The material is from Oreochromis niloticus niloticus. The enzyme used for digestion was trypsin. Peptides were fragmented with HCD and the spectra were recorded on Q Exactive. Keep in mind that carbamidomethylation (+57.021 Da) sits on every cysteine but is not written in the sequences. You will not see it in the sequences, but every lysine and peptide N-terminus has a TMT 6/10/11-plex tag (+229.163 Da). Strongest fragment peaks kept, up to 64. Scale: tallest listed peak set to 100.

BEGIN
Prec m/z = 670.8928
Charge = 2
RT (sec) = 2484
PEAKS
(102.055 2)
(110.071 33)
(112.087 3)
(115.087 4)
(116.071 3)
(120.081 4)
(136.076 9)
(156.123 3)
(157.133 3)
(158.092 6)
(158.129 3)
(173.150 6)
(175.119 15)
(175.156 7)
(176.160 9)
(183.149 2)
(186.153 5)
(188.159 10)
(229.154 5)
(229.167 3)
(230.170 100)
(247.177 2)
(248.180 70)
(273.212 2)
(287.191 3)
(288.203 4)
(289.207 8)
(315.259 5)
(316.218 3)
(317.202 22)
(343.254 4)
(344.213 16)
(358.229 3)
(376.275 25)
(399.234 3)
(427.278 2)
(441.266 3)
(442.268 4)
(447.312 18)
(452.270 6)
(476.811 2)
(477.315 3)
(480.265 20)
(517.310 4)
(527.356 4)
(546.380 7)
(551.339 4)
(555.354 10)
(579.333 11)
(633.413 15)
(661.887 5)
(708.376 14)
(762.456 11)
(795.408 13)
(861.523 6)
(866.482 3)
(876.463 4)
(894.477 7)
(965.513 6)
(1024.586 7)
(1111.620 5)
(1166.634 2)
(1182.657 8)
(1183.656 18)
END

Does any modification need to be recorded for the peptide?
None to report.

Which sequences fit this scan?
SYVESVAK
Assignment confidence: 99%

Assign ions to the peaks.
* 102.055 = immonium E
* 136.076 = immonium Y
* 230.170 = tag ion
* 289.207 = a1
* 317.202 = b1
* 376.275 = y1
* 447.312 = y2
* 452.270 = a2
* 480.265 = b2
* 546.380 = y3
* 551.339 = a3
* 579.333 = b3
* 633.413 = y4
* 661.887 = precursor-H2O++
* 708.376 = b4
* 762.456 = y5
* 795.408 = b5
* 861.523 = y6
* 866.482 = a6
* 876.463 = b6-H2O
* 894.477 = b6
* 965.513 = b7
* 1024.586 = y7

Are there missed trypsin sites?
It has none.

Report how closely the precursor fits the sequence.
The m/z calculates to 670.8949, so the error is -3.2 ppm.